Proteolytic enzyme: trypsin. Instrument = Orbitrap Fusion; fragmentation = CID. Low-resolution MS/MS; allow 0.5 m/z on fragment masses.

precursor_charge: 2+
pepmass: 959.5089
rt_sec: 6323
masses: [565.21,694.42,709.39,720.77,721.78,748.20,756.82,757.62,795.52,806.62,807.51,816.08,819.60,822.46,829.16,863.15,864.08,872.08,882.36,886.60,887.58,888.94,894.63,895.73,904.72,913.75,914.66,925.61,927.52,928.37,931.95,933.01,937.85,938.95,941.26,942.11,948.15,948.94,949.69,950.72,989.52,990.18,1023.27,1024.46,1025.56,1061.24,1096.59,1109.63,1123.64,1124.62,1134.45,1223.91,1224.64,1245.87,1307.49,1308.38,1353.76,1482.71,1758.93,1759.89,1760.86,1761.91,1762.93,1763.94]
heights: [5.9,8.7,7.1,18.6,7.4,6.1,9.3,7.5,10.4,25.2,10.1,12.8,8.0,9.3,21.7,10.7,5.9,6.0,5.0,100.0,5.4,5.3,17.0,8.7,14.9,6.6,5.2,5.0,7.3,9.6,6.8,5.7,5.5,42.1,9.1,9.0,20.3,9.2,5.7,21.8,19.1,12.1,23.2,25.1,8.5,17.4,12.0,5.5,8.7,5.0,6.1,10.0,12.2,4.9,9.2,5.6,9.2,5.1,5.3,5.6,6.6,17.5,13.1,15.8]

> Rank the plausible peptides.
* [TMTpro]-MESGLSDVTK[TMTpro]DQ (prob. 99%)

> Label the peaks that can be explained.
y3 694.42; y4 795.52; y5 894.63; y7 1096.59; y10 1353.76; y11 1482.71; b2 565.21; b4 709.39; b5 822.46; b7 1024.46; b8 1123.64; b9 1224.64; b10²⁺ 829.16; b11²⁺ 886.60; precursor-H2O²⁺ 950.72; y5 M+1 895.73; b7 M+1 1025.56; b8 M+1 1124.62

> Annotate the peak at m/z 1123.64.
m/z 1123.64 is b8: the first 8 residues (MESGLSDV), charge 1+.